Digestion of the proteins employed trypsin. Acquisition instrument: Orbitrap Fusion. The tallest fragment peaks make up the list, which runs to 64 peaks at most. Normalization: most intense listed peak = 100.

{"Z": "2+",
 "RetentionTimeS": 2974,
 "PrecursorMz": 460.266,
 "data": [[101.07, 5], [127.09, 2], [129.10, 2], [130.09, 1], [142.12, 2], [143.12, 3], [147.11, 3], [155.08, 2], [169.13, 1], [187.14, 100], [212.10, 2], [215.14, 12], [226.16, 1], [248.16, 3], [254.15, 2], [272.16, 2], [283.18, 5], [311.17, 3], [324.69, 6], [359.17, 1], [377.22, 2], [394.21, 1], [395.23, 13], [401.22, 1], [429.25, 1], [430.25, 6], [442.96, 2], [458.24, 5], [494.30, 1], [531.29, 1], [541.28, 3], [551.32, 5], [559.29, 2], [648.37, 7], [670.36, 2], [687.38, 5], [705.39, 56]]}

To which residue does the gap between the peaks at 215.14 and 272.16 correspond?
The difference is 57.02, which corresponds to glycine (G), residue mass 57.02.

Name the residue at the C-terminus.
Lysine, written K.

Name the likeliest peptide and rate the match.
TIGPGVFTK 99%

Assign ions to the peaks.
[(127.09, "internal GP-28"), (129.10, "y1-18"), (130.09, "y1-17"), (147.11, "y1"), (155.08, "internal GP"), (187.14, "a2"), (212.10, "internal GPG"), (215.14, "b2"), (248.16, "y2"), (254.15, "b3-18"), (272.16, "b3"), (311.17, "internal GPGV"), (324.69, "y6^2"), (377.22, "y3-18"), (395.23, "y3"), (401.22, "internal PGVF"), (494.30, "y4"), (551.32, "y5"), (648.37, "y6"), (687.38, "y7-18"), (705.39, "y7")]

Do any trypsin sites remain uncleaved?
Count: 0.